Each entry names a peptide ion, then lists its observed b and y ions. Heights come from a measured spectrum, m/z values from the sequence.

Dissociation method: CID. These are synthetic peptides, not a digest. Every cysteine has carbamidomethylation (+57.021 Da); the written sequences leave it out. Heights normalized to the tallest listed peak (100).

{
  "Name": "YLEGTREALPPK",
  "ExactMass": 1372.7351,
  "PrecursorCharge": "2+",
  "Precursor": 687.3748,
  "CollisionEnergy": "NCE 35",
  "masses": [244.166, 341.218, 406.197, 454.302, 484.780, 517.269, 525.340, 549.301, 565.796, 605.843, 614.322, 654.382, 720.367, 849.410, 920.447, 968.552, 1033.531, 1097.595, 1130.584],
  "heights": [7, 42, 2, 2, 7, 2, 1, 5, 3, 2, 4, 3, 1, 3, 5, 3, 100, 3, 3],
  "ion": ["y_2+", "y_3+", "b_3+", "y_4+", "y_9++", "b_9++", "y_5+", "y_10++", "b_10++", "y_11++", "b_11++", "y_6+", "b_6+", "b_7+", "b_8+", "y_9+", "b_9+", "y_10+", "b_10+"]
}

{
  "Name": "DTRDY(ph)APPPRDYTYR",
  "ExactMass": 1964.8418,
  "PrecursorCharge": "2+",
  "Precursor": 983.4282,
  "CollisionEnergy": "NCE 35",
  "masses": [373.183, 488.210, 602.293, 717.320, 731.240, 802.277, 873.421, 875.391, 896.372, 925.915, 1164.580, 1249.536, 1364.563, 1478.646, 1791.737],
  "heights": [2, 7, 10, 1, 1, 3, 2, 1, 3, 100, 3, 3, 7, 8, 1],
  "ion": ["b_3+", "b_4+", "y_4+", "y_5+", "b_5+", "b_6+", "y_6+", "y_13++", "b_14++", "y_14++", "y_9+", "b_10+", "b_11+", "y_11+", "b_14+"]
}

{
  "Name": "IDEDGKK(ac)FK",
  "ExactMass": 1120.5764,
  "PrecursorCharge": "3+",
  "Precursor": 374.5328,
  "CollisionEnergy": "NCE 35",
  "masses": [229.118, 325.205, 382.719, 447.240, 464.287, 473.188, 504.753],
  "heights": [5, 45, 2, 18, 1, 11, 100],
  "ion": ["b_2+", "y_5++", "y_6++", "y_7++", "y_3+", "b_4+", "y_8++"]
}

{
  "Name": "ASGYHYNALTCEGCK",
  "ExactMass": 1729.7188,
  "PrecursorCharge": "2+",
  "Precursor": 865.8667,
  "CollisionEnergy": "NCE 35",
  "masses": [307.143, 364.165, 379.161, 397.167, 434.189, 469.707, 489.227, 493.208, 516.220, 526.729, 608.260, 619.767, 653.238, 676.790, 679.283, 684.288, 712.799, 754.286, 758.321, 786.832, 792.814, 793.326, 830.348, 938.407, 977.448, 1052.450, 1078.495, 1215.513, 1238.526, 1352.572, 1367.568, 1424.590, 1584.621],
  "heights": [5, 20, 5, 3, 3, 2, 7, 17, 22, 5, 3, 3, 33, 45, 37, 13, 5, 57, 23, 40, 15, 28, 38, 40, 38, 77, 20, 100, 7, 23, 37, 8, 17],
  "ion": ["y_2+", "y_3+", "b_4+", "b_7++", "y_7++", "y_8++", "b_9++", "y_4+", "b_5+", "y_9++", "y_10++", "b_11++", "y_5+", "y_11++", "b_6+", "b_12++", "b_13++", "y_6+", "y_12++", "y_13++", "b_14++", "b_7+", "y_14++", "y_8+", "b_9+", "y_9+", "b_10+", "y_10+", "b_11+", "y_11+", "b_12+", "b_13+", "b_14+"]
}

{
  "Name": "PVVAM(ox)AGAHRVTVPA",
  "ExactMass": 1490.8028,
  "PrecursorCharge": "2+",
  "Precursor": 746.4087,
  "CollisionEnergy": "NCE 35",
  "masses": [286.176, 296.197, 503.766, 514.269, 553.300, 563.295, 585.307, 598.814, 603.824, 642.328, 648.348, 653.358, 701.885, 713.365, 779.452, 850.424, 907.511, 978.548, 1006.525, 1105.594, 1125.583, 1196.620, 1206.641, 1305.710],
  "heights": [1, 1, 5, 2, 9, 4, 2, 1, 21, 5, 3, 100, 13, 6, 4, 5, 4, 3, 2, 2, 1, 2, 4, 10],
  "ion": ["y_3+", "b_3+", "b_10++", "b_5+", "b_11++", "y_11++", "b_6+", "y_12++", "b_12++", "b_7+", "y_13++", "b_13++", "b_14++", "b_8+", "y_7+", "b_9+", "y_9+", "y_10+", "b_10+", "b_11+", "y_11+", "y_12+", "b_12+", "b_13+"]
}

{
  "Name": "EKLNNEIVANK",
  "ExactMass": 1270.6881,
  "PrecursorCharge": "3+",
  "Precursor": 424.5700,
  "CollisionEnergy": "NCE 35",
  "masses": [129.576, 216.134, 243.140, 261.156, 272.676, 332.193, 337.198, 364.682, 394.219, 431.261, 470.759, 507.783, 544.345, 673.388, 728.357, 841.441],
  "heights": [2, 13, 1, 5, 11, 28, 1, 13, 3, 100, 5, 1, 53, 1, 7, 2],
  "ion": ["b_2++", "y_4++", "b_4++", "y_2+", "y_5++", "y_3+", "y_6++", "b_6++", "y_7++", "y_4+", "b_8++", "y_9++", "y_5+", "y_6+", "b_6+", "b_7+"]
}

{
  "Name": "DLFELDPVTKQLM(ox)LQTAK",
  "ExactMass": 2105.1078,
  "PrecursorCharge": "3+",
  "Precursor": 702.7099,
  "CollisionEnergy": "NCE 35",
  "masses": [229.118, 319.198, 376.187, 410.733, 447.256, 474.763, 505.229, 538.810, 560.340, 579.806, 589.334, 618.313, 643.835, 687.395, 707.376, 733.340, 744.908, 773.895, 801.450, 820.460, 830.393, 865.971, 894.466, 929.461, 939.506, 944.990, 948.518, 980.508, 996.048, 1030.509, 1076.613, 1158.604, 1177.661, 1276.729, 1286.663],
  "heights": [5, 6, 10, 5, 7, 4, 16, 4, 14, 7, 12, 17, 27, 25, 2, 11, 53, 9, 59, 8, 17, 63, 18, 6, 100, 6, 10, 10, 4, 2, 2, 1, 2, 3, 6],
  "ion": ["b_2+", "y_3+", "b_3+", "y_7++", "y_4+", "y_8++", "b_4+", "y_9++", "y_5+", "b_10++", "y_10++", "b_5+", "b_11++", "y_12++", "y_6+", "b_6+", "y_13++", "b_13++", "y_14++", "y_7+", "b_7+", "y_15++", "b_15++", "b_8+", "y_16++", "b_16++", "y_8+", "b_17++", "y_17++", "b_9+", "y_9+", "b_10+", "y_10+", "y_11+", "b_11+"]
}

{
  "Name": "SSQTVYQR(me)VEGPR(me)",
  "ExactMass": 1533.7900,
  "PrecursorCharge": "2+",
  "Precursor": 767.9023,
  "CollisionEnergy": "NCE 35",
  "masses": [286.187, 303.130, 343.209, 371.222, 404.178, 472.251, 482.746, 566.317, 571.320, 596.801, 616.841, 625.312, 666.309, 680.870, 724.386, 741.437, 794.368, 869.495, 964.485, 1032.558, 1063.553, 1192.596, 1232.675, 1249.617, 1346.670],
  "heights": [3, 2, 52, 1, 6, 9, 1, 4, 21, 2, 5, 1, 2, 6, 15, 5, 1, 2, 7, 3, 10, 100, 2, 6, 8],
  "ion": ["y_2+", "b_3+", "y_3+", "y_6++", "b_4+", "y_4+", "b_8++", "y_9++", "y_5+", "b_10++", "y_10++", "b_11++", "b_6+", "y_11++", "y_12++", "y_6+", "b_7+", "y_7+", "b_8+", "y_8+", "b_9+", "b_10+", "y_10+", "b_11+", "b_12+"]
}

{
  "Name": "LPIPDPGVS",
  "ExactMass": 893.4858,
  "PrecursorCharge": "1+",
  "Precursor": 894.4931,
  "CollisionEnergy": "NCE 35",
  "masses": [324.228, 359.193, 421.281, 474.219, 536.308, 571.272, 684.356, 690.382, 781.409, 789.451],
  "heights": [10, 61, 1, 2, 79, 100, 14, 3, 6, 53],
  "ion": ["b_3+", "y_4+", "b_4+", "y_5+", "b_5+", "y_6+", "y_7+", "b_7+", "y_8+", "b_8+"]
}

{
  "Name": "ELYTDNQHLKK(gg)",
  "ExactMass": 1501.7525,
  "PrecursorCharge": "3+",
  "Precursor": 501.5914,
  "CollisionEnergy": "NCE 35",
  "masses": [243.134, 261.156, 320.200, 384.230, 389.251, 406.197, 441.251, 549.289, 622.272, 630.820, 639.394, 687.362, 736.315],
  "heights": [3, 4, 1, 3, 6, 2, 30, 100, 2, 68, 4, 6, 1],
  "ion": ["b_2+", "y_1+", "y_4++", "y_5++", "y_2+", "b_3+", "y_6++", "y_8++", "b_5+", "y_9++", "y_4+", "y_10++", "b_6+"]
}

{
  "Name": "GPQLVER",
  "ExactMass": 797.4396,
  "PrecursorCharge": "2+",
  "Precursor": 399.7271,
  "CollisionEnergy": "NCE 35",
  "masses": [155.081, 175.119, 283.140, 304.162, 322.690, 371.216, 403.230, 495.293, 516.314, 624.335, 644.373],
  "heights": [13, 27, 22, 43, 11, 24, 4, 20, 100, 8, 38],
  "ion": ["b_2+", "y_1+", "b_3+", "y_2+", "y_5++", "y_6++", "y_3+", "b_5+", "y_4+", "b_6+", "y_5+"]
}

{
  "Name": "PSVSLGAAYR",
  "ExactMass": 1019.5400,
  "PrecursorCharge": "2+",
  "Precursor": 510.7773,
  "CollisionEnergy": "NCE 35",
  "masses": [175.119, 185.092, 284.160, 325.685, 338.182, 369.201, 371.193, 409.219, 418.735, 480.257, 484.277, 537.278, 541.298, 612.335, 650.362, 683.372, 737.394, 836.462, 846.436, 923.495],
  "heights": [7, 11, 8, 1, 6, 3, 9, 14, 2, 18, 20, 100, 2, 3, 31, 2, 77, 39, 5, 20],
  "ion": ["y_1+", "b_2+", "b_3+", "y_6++", "y_2+", "y_7++", "b_4+", "y_3+", "y_8++", "y_4+", "b_5+", "y_5+", "b_6+", "b_7+", "y_6+", "b_8+", "y_7+", "y_8+", "b_9+", "y_9+"]
}